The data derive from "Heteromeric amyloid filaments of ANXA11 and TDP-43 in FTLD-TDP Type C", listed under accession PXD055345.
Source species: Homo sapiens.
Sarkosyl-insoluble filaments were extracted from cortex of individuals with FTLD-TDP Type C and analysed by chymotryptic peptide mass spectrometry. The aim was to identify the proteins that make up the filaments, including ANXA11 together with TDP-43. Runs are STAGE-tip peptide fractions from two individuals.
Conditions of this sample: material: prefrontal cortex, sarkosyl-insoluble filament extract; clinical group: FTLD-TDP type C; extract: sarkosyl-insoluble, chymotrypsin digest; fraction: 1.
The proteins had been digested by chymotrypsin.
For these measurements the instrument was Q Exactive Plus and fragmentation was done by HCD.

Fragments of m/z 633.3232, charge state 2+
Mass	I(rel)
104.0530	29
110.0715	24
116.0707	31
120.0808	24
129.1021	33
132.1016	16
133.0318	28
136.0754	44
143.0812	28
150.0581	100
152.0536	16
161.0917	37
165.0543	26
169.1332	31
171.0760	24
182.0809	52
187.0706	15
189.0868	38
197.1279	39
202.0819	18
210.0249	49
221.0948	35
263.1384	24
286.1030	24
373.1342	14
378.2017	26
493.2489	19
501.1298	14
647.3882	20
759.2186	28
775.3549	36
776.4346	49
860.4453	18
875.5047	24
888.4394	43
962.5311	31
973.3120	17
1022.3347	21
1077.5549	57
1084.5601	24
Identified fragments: [(182.0809, "y1 +Y"), (378.2017, "y3 +PV"), (647.3882, "y5 +RL"), (776.4346, "y6 +E"), (875.5047, "y7 +V"), (962.5311, "y8 +S"), (1077.5549, "y9 +D"), (189.0868, "b2 +ST"), (775.3549, "b7"), (888.4394, "b8 +L"), (493.2489, "b9²⁺ +P"), (1084.5601, "b10 +V"), (263.1384, "y2-H2O"), (171.0760, "b2-H2O"), (286.1030, "b3-H2O"), (373.1342, "b4-H2O"), (161.0917, "a2"), (860.4453, "a8"), (169.1332, "internal PV-CO"), (197.1279, "internal PV"), (136.0754, "Y immonium")]
Sequence: STDSVERLPVY (very strong, 99%)
Formula: C55H88N14O20 | Error: +1.5 ppm | Explained intensity: 55% | Bond coverage: 9 of 10 | Taxon: Homo sapiens | Observed mass: 1264.632 Da